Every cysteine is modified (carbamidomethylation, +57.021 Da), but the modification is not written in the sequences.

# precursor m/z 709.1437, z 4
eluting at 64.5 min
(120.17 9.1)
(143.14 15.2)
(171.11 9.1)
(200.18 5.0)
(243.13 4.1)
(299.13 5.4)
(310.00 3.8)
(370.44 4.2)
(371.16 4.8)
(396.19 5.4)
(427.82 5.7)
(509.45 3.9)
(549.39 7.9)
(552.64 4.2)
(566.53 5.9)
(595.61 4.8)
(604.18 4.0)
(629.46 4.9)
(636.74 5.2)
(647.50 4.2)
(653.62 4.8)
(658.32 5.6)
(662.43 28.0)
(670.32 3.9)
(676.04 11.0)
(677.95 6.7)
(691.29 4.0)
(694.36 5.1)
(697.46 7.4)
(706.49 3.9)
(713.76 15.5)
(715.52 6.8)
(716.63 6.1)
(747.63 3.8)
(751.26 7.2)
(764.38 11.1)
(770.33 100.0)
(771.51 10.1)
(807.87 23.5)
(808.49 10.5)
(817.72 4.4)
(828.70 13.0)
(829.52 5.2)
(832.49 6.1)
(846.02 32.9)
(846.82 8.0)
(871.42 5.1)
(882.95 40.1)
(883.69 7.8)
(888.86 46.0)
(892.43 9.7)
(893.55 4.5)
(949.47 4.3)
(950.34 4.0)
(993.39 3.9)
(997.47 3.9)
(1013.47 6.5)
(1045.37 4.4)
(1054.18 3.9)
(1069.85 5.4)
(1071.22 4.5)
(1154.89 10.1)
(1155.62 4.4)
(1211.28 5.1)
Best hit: AVQNIGLLQLKDEEASRGSPVSGLPVR
Posterior probability: 0.99
Next best: none in contention
Formula: C122H209N37O40; Calculated monoisotopic mass: 2832.5458 Da; Mass error: -0.0 ppm; Share of listed intensity explained: 51%; Backbone bonds with an ion: 12 of 26; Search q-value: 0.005; Protein: Histidine kinase (KEC54_05010, A0AAX3WL86); Location: 401-427; Neutral mass: 2832.546 Da; Residues whose order the peaks leave open: A1-V2, G6-L7, Q9-L10, E14-P20, V21-L24, P25-R27
Interpreted peaks: 143.14 a2, 171.11 b2, 299.13 b3, 371.16 y3, 396.19 b4-NH3, 647.50 b12 2+, 676.04 y19 3+, 706.49 y14 2+, 713.76 y20 3+, 770.33 y22 3+, 807.87 y23 3+, 828.70 y16 2+, 846.02 y24 3+, 888.86 y25 3+, 892.43 y17 2+, 1054.18 b20 2+, 1069.85 y20 2+, 1154.89 y22 2+, 1211.28 y23 2+

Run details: The sample analysed here came from Methylorubrum extorquens PA1. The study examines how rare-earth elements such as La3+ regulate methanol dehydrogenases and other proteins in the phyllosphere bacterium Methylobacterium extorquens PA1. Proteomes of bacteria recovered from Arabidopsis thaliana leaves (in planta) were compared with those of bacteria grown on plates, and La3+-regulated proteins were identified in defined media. Sample conditions: strain: PA1; material: bacterial cells. Enzyme used for proteolysis: trypsin. Spectra were recorded on Orbitrap Fusion using HCD fragmentation. Fragment tolerance: 0.5 m/z.